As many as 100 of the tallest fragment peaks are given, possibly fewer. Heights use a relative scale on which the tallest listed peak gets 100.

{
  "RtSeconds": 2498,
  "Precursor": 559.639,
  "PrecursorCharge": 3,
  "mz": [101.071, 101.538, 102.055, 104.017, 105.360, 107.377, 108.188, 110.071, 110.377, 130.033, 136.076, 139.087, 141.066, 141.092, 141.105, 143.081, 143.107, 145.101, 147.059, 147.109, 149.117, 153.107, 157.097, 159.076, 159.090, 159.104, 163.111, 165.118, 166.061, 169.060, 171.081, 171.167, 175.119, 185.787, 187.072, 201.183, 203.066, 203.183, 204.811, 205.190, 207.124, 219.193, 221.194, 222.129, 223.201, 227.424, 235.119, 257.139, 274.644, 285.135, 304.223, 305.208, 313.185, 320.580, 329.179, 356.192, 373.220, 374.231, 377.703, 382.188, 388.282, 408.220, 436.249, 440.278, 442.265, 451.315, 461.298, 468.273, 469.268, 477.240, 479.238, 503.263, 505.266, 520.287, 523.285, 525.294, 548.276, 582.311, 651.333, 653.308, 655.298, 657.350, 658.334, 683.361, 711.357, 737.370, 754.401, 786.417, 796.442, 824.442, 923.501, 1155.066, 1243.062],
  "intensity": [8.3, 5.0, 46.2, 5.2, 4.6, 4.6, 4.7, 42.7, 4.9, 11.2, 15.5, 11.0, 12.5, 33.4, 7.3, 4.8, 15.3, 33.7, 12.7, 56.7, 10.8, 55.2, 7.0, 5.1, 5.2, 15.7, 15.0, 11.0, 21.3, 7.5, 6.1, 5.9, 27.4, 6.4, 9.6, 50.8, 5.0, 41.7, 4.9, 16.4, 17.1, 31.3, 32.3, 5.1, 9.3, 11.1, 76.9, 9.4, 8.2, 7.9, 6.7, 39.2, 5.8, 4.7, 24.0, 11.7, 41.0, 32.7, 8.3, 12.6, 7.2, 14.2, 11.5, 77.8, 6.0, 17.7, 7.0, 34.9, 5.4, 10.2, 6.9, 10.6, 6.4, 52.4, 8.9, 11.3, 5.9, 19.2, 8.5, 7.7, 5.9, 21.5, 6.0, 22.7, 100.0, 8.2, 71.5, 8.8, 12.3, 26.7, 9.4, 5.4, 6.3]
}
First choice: [iTRAQ8plex]-YGGELVPHFPTR
Reliability: very high, 99%
Modifications: an iTRAQ 8-plex tag on the N-terminus
Formula: C71[13C]7H117N20[15N]O20
Theoretical neutral mass: 1675.8989 Da
Explained intensity: 41%
Backbone bonds with an ion: 10 of 11
Observed mass: 1675.895 Da
Residues whose order the peaks leave open: P10-T11
Peak labels:
175.119  y1
373.220  y3
520.287  y4
657.350  y5
329.179  y5^2
754.401  y6
377.703  y6^2
468.273  b1
525.294  b2
582.311  b3
711.357  b4
824.442  b5
923.501  b6
356.192  y3-NH3
503.263  y4-NH3
737.370  y6-NH3
440.278  a1
683.361  a4
382.188  int PHF
479.238  int PHFP
102.055  immonium E
110.071  immonium H
136.076  immonium Y

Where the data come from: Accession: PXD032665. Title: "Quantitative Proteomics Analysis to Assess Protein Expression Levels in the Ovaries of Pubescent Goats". The biological material was derived from Capra hircus. The sample: strain: Anhui white goat; material: ovary; itraq mix: prepubertal and pubertal ovaries. Proteins were cut into peptides with trypsin. Acquired on Q Exactive HF.